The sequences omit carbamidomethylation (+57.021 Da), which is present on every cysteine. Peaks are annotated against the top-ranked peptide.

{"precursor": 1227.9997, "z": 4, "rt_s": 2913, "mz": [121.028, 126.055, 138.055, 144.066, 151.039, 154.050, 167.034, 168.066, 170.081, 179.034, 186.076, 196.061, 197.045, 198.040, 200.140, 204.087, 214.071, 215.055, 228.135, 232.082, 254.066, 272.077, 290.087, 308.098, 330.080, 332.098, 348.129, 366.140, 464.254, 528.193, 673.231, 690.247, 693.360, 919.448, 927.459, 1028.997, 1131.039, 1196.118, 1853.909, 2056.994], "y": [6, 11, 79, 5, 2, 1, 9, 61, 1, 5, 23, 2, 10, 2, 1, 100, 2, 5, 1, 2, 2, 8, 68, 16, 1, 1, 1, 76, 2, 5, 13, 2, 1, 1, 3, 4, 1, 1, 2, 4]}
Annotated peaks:
138.055,oxonium HexNAc fragment
144.066,oxonium HexNAc fragment
168.066,oxonium HexNAc-2H2O
186.076,oxonium HexNAc-H2O
200.140,a2+
204.087,oxonium HexNAc
228.135,b2+
290.087,oxonium NeuGc-H2O
308.098,oxonium NeuGc
366.140,oxonium HexHexNAc
464.254,y4+
528.193,oxonium Hex2HexNAc
693.360,y6+
919.448,b8+
927.459,Y0++
1028.997,Y1++
1853.909,Y0+
2056.994,Y1+
What it could be:
* NLINDYVSNQTQGM(ox)IK, glycosylated (about 3055 Da of glycan, composition uncertain), probability 90%
Measured neutral mass: 4907.970 Da

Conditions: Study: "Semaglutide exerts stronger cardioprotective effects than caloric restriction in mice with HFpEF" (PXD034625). The sample is from Mus musculus. Sample details: material: blood plasma. Enzyme used for proteolysis: trypsin. Fragmentation = HCD.